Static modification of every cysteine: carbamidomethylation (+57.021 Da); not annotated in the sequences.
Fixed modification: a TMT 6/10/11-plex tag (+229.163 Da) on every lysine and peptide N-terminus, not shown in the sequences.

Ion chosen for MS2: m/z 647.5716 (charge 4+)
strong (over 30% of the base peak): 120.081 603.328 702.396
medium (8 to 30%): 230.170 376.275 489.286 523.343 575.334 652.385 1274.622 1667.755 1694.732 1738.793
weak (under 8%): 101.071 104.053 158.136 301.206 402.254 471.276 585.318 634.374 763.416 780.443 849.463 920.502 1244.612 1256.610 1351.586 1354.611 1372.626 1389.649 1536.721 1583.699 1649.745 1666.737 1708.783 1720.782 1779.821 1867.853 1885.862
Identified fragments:
m/z 101.071: imm. Q
m/z 104.053: imm. M
m/z 120.081: imm. F
m/z 230.170: intact tag
m/z 301.206: b1
m/z 376.275: y1
m/z 402.254: b2
m/z 471.276: b3-H2O
m/z 489.286: b3
m/z 523.343: y2
m/z 575.334: a4
m/z 585.318: b4-H2O
m/z 603.328: b4
m/z 634.374: y3-H2O
m/z 652.385: y3
m/z 702.396: b5
m/z 763.416: y4-NH3
m/z 780.443: y4
m/z 849.463: b6
m/z 920.502: b7
m/z 1351.586: b10
m/z 1372.626: y9-NH3
m/z 1389.649: y9
m/z 1536.721: y10
m/z 1649.745: y11-H2O
m/z 1666.737: a13
m/z 1667.755: y11
m/z 1694.732: b13
m/z 1720.782: y12-H2O
m/z 1738.793: y12
m/z 1867.853: y13-H2O
m/z 1885.862: y13
Putative IDs:
#1 ATSNVFAMFDQSQIQEFK with a calcium ion in place of two protons (+37.947 Da) (unlocalised) (90%)
Precursor neutral mass: 2586.257 Da

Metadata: Sample from Nematostella vectensis. Experimental condition: material: decellularized mesoglea (extracellular matrix). The peptides come from proteins digested with trypsin. Data were collected on Q Exactive.